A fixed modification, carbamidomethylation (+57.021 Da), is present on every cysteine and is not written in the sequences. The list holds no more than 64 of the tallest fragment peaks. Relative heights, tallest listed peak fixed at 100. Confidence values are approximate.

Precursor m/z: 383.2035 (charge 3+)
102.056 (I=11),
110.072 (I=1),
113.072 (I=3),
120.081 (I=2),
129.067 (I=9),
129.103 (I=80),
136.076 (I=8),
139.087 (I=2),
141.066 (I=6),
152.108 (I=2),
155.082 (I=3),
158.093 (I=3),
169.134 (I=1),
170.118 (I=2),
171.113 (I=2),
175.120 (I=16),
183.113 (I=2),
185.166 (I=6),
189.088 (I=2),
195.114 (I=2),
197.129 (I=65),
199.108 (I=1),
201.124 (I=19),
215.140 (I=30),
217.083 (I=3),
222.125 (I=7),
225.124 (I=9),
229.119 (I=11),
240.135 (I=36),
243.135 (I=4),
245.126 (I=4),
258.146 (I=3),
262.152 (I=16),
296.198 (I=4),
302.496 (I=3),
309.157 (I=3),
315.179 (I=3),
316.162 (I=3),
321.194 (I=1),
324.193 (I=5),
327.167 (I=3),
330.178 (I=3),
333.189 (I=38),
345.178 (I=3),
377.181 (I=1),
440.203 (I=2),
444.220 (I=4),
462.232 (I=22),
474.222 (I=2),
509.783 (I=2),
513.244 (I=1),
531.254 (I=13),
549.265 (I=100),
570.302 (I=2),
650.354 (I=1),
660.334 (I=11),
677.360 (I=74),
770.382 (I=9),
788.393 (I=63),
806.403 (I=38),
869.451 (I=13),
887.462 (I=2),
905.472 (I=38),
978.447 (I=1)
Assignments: 175.120: y1+ +R | 262.152: y2+ +S | 333.189: y3+ +A | 462.232: y4+ +E | 549.265: y5+ +S | 677.360: y6+ +K | 806.403: y7+ +E | 905.472: y8+ +V | 302.496: y8+++ | 509.783: y9++ +L | 243.135: b2+ +EL | 158.093: y1-NH3+ | 245.126: y2-NH3+ | 315.179: y3-H2O+ | 316.162: y3-NH3+ | 444.220: y4-H2O+ | 531.254: y5-H2O+ | 660.334: y6-NH3+ | 330.178: y6-H2O++ | 788.393: y7-H2O+ | 887.462: y8-H2O+ | 225.124: b2-H2O+ | 324.193: b3-H2O+ | 102.056: a1+ | 215.140: a2+ | 189.088: internal SE-CO | 201.124: internal VE-CO | 217.083: internal SE | 229.119: internal VE | 240.135: internal EK-H2O | 258.146: internal EK | 327.167: internal EKS-H2O | 345.178: internal EKS | 474.222: internal EKSE
Best match: ELVEKSEASR (confidence 0.99)
Modified residues: none; Theoretical neutral mass: 1146.5881 Da; Mass error: +0.5 ppm; Matched intensity: 71%; Bonds covered: 9 of 9; Stretches of unproven order: none

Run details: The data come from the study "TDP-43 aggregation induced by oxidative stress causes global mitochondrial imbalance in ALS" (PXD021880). The sample was taken from Mus musculus. The protein sample was treated with trypsin for digestion. Note that the instrument was Q Exactive HF. Fragment peaks have been charge-reduced to 1+ wherever their charge could be determined.